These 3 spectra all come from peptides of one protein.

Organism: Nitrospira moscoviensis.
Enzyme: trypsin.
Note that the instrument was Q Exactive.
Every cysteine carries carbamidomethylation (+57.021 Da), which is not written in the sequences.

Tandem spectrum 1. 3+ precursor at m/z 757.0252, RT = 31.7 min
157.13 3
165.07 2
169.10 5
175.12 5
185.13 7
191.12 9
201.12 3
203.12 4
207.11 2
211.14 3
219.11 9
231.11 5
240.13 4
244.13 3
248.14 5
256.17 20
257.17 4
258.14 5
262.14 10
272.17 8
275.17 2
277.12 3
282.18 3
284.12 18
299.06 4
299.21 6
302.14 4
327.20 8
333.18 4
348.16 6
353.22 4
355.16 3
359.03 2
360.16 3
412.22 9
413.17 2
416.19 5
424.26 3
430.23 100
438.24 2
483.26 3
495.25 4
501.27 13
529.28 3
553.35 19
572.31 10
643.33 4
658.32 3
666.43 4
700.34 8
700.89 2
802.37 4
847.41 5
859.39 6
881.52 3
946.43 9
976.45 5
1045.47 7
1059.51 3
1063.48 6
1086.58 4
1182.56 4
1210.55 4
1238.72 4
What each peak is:
  275.17 y2
  438.24 y3
  658.32 y5
  802.37 y7
  859.39 y8
  946.43 y9
  1059.51 y10
  416.19 b4
  529.28 b5
  700.34 b7
  847.41 b8
  976.45 b9
  1063.48 b10
  1210.55 b11
  258.14 y2-NH3
  1045.47 b10-H2O
  1182.56 a11
Shortlist:
1. RGSDINGFESFLSGGSYGYQK (prob. 99%)

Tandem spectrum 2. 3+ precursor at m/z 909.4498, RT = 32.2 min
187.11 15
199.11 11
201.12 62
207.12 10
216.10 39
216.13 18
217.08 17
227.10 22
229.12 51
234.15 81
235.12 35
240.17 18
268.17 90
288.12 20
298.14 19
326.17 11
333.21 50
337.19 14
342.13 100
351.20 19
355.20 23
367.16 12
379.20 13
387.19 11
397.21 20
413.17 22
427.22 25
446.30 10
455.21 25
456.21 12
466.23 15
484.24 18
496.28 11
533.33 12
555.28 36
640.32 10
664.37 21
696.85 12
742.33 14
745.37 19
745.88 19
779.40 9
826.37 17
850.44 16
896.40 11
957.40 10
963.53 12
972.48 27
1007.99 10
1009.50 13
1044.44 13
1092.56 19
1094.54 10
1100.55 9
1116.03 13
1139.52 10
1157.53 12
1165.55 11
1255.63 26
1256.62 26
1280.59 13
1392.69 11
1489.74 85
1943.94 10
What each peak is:
  234.15 y2
  333.21 y3
  446.30 y4
  533.33 y5
  664.37 y6
  779.40 y7
  850.44 y8
  963.53 y9
  1092.56 y10
  1255.63 y11
  1392.69 y12
  696.85 y12 2+
  1489.74 y13
  745.37 y13 2+
  1943.94 y17
  972.48 y17 2+
  1007.99 y18 2+
  1116.03 y20 2+
  229.12 b2
  326.17 b3
  397.21 b4
  496.28 b5
  1009.50 b10
  216.13 y2-H2O
  379.20 b4-H2O
  201.12 a2
  187.11 int VS
  199.11 int EP-CO
  207.12 int PH-CO
  217.08 int SE
  227.10 int EP
  235.12 int PH
  268.17 int PAV
  288.12 int SEA
  298.14 int EPA
  342.13 int PED
  355.20 int PAVS
  387.19 int AVSE
  413.17 int APED
  455.21 int PEDI
  484.24 int PAVSE
  555.28 int PAVSEA
  640.32 int PHYEL
  745.88 y13 2+ isotope
Shortlist:
1. VEPAVSEAPEDIPHYELADMSIVSK (prob. 99%)

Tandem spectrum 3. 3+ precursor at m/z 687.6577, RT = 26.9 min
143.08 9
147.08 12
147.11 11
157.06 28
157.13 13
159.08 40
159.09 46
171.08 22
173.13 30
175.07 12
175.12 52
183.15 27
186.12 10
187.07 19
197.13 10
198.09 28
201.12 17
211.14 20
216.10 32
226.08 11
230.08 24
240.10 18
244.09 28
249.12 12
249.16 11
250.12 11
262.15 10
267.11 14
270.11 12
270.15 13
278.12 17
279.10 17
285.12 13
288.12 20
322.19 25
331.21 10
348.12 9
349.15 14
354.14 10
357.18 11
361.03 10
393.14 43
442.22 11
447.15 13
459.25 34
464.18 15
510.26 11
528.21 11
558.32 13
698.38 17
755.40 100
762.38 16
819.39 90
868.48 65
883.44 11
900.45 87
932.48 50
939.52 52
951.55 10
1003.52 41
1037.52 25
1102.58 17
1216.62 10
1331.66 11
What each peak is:
  175.12 y1
  322.19 y2
  459.25 y3
  558.32 y4
  762.38 y6
  819.39 y7
  932.48 y8
  1003.52 y9
  216.10 b3
  442.22 y3-NH3
  698.38 y6-CH4SO
  755.40 y7-CH4SO
  868.48 y8-CH4SO
  939.52 y9-CH4SO
  1102.58 y10-CH4SO
  1216.62 y11-CH4SO
  1331.66 y12-CH4SO
  198.09 b3-H2O
  285.12 b4-H2O
  349.15 int NYA
  393.14 int YDN
  464.18 int DNYA
Shortlist:
1. GASSSLYDNYALGGM(+15.99)VHFR (prob. 99%)
Apparently also in the isolation window: TGEFEWYIHPNTQEGVR/3 at m/z 688.33, with b2 159.08, b3 288.12, y3 331.21, y8 900.45, y9 1037.52

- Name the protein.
  Putative TonB-dependent receptor (NITMOv2_0554, A0A0K2G7T3).

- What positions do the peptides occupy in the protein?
  VEPAVSEAPEDIPHYELADMSIVSK (105-129), GASSSLYDNYALGGMVHFR (229-247), RGSDINGFESFLSGGSYGYQK (250-270).

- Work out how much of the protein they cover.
  The peptides cover 65 of the 796 residues, i.e. 8%.